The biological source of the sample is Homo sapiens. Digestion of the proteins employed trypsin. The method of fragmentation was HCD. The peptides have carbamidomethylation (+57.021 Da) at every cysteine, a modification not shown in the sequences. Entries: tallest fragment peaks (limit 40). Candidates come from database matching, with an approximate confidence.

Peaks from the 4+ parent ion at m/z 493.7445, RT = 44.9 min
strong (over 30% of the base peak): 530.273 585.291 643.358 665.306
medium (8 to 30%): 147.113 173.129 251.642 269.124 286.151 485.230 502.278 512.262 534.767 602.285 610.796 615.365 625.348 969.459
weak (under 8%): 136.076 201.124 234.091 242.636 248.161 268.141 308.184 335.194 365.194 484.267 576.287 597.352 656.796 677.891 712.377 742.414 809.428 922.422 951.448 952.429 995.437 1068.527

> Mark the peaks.
147.11 y1, 248.16 y2, 335.19 y3, 809.43 y7, 969.46 y8, 485.23 y8^2+, 1068.53 y9, 534.77 y9^2+, 585.29 y10^2+, 665.31 y11^2+, 286.15 b2, 530.27 b4, 643.36 b5, 951.45 y8-18, 952.43 y8-17, 576.29 y10-18^2+, 656.80 y11-17^2+, 268.14 b2-18, 269.12 b2-17, 365.19 b3-18, 512.26 b4-18, 625.35 b5-18, 502.28 a4, 615.37 a5, 173.13 internal-TV-28, 201.12 internal-TV

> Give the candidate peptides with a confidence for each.
ERPFICTVCNRGFSTK
Confidence: 99%

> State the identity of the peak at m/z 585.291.
m/z 585.291 is labelled y10^2+, which refers to the last 10 residues (TVCNRGFSTK), charge 2+.

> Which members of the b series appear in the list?
b2, b4 and b5.